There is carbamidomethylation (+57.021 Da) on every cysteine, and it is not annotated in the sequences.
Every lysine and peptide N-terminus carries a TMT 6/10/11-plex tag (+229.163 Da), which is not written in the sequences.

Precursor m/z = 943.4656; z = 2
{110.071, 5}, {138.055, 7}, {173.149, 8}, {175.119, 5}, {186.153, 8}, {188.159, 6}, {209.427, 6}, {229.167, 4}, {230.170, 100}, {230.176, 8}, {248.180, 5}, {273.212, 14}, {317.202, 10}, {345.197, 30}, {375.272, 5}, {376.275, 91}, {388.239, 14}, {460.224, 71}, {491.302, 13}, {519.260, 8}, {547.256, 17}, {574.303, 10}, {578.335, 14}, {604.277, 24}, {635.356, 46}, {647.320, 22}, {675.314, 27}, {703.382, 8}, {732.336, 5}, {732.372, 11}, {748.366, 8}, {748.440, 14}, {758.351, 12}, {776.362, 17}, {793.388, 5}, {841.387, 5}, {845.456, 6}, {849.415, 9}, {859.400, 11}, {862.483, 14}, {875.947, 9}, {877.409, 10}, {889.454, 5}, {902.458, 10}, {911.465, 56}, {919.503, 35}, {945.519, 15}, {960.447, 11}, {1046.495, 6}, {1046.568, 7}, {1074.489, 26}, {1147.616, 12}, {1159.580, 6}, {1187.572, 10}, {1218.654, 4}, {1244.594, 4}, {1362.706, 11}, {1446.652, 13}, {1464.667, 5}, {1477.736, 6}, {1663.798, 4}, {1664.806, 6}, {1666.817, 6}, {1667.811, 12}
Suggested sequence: DDSGATTM(+15.99)NIGSDK
How sure: high
Mods: oxidation on M8
Chemical formula: C70[13C]8H130N18[15N]2O31S
Theoretical neutral mass: 1884.9141 Da
Bonds covered: 13 of 13
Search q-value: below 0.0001
Protein: Coiled-coil domain-containing protein 43 (CCDC43, Q96MW1)
Organism: Homo sapiens
Residues whose order the peaks leave open: none
Peaks accounted for:
230.17  intact tag
317.20  a1+
345.20  b1+
376.28  y1+
460.22  b2+
491.30  y2+
519.26  a3+
547.26  b3+
578.34  y3+
604.28  b4+
635.36  y4+
647.32  a5+
675.31  b5+
748.37  a6+
748.44  y5+
758.35  b6-H2O+
776.36  b6+
845.46  y6-NH3+
849.42  a7+
859.40  b7-H2O+
862.48  y6+
877.41  b7+
911.47  precursor-CH4SO++
945.52  y7-CH4SO+
960.45  b8-CH4SO+
1046.57  y8-CH4SO+
1074.49  b9-CH4SO+
1147.62  y9-CH4SO+
1187.57  b10-CH4SO+
1218.65  y10-CH4SO+
1244.59  b11-CH4SO+
1362.71  y12-CH4SO+
1446.65  b13-CH4SO+
1477.74  y13-CH4SO+

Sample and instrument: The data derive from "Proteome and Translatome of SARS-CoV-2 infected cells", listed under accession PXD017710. Source species: Homo sapiens. The sample: run type: fraction series; material: cells; fraction: 2. The proteins underwent trypsin digestion. Instrument = Q Exactive HF; fragmentation = HCD.